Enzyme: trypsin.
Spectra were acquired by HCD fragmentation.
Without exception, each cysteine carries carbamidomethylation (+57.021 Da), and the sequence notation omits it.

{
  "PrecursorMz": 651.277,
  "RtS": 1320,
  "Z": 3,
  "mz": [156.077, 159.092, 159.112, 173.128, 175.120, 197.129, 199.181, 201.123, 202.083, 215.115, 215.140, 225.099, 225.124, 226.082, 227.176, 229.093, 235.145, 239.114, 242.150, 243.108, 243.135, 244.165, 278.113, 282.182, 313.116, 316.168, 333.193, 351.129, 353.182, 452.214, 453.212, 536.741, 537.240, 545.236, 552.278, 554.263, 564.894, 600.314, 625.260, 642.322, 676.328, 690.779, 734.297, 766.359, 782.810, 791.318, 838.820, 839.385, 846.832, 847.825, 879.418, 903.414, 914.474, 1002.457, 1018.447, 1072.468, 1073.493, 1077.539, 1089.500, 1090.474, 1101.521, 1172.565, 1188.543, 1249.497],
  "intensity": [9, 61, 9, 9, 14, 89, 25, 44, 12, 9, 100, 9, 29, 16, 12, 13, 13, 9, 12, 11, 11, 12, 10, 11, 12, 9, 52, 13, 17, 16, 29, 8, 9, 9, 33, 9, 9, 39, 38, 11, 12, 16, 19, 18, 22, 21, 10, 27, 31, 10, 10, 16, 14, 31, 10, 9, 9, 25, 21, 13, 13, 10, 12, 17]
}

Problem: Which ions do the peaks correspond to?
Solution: imm. W (159.09) | NS internal (202.08) | QN-CO internal (215.12) | a2+ (215.14) | b2-H2O+ (225.12) | LQ internal (242.15) | QN internal (243.11) | b2+ (243.14) | y2-NH3+ (316.17) | y2+ (333.19) | b3-H2O+ (353.18) | y7++ (452.21) | y9++ (545.24) | b5-H2O+ (554.26) | y10++ (625.26) | y11++ (690.78) | y12++ (734.30) | y6+ (766.36) | y13-NH3++ (782.81) | y13++ (791.32) | y14-NH3++ (846.83) | y7+ (903.41) | y8+ (1018.45) | y9-NH3+ (1072.47) | y9+ (1089.50) | y10+ (1249.50)

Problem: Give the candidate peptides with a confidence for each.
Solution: ELQNSMCADHCSSVWK
Conf.: confident, 99%

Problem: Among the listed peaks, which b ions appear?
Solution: b2.

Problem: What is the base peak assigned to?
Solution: m/z 215.140 is identified as a2+, representing the first 2 residues (EL), charge 1+, minus CO.

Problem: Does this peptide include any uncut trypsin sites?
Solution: No missed sites.